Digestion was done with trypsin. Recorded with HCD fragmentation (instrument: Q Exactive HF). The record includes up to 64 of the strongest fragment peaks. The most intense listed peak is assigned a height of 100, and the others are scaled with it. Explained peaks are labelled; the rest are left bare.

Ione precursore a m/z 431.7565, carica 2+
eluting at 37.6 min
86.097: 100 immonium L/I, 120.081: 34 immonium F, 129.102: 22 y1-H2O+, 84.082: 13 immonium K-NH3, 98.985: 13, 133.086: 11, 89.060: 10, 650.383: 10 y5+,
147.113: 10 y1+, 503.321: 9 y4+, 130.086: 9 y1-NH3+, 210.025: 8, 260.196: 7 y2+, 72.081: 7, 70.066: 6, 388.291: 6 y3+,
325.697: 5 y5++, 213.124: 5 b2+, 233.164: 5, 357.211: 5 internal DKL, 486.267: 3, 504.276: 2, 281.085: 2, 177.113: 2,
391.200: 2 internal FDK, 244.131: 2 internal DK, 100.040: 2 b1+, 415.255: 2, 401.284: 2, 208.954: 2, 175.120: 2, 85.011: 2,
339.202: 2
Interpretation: [+42.0106]-GLFDKLK
Conf.: very strong
Mods: acetylation on the N-terminus | Mass error: +2.8 ppm | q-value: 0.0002 | Residues whose order the peaks leave open: none